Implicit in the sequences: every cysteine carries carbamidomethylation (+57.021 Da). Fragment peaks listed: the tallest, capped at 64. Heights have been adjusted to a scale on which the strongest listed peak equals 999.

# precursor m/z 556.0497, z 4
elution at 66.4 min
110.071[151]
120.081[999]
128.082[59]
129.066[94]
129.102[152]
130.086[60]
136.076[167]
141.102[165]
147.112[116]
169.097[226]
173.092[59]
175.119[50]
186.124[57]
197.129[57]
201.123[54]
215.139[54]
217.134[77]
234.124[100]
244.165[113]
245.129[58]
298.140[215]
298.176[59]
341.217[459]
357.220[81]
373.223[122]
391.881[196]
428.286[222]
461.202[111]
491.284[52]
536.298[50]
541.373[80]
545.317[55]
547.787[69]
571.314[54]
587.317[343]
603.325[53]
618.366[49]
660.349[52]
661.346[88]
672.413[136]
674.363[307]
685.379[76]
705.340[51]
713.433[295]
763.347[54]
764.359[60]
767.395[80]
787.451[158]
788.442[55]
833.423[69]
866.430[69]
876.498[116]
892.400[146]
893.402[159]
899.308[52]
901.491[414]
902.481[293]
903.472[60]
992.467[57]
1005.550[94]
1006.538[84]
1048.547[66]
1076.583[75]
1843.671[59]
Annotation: immonium F = 120.08 | y3 = 341.22 | b8 = 901.49 | y10++ = 587.32 | b6 = 674.36 | y6 = 713.43 | int. PA = 169.10 | int. PAE = 298.14 | y10+++ = 391.88 | immonium Y = 136.08 | int. PA-CO = 141.10 | b7 = 787.45 | y1-H2O = 129.10 | int. PFK = 373.22 | y1 = 147.11 | y7 = 876.50 | y2 = 244.17 | int. PAEY = 461.20 | b2 = 129.07 | y6++ = 357.22 | int. FP-CO = 217.13 | y9 = 1076.58 | b9 = 1048.55 | y1-NH3 = 130.09 | int. FP = 245.13 | b5 = 545.32
Peptide call: GAFRIEINFPAEYPFKPPK
Confidence: 0.99
Runners-up: none
Mass error: -1.6 ppm; Explained intensity: 63%; Backbone bonds with an ion: 12 of 18; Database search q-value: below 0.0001; Observed mass: 2220.170 Da

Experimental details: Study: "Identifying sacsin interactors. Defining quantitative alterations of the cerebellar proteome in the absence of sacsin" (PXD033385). Organisms in this study: Homo sapiens and Mus musculus. Enzyme used for proteolysis: trypsin. Fragmentation used: HCD.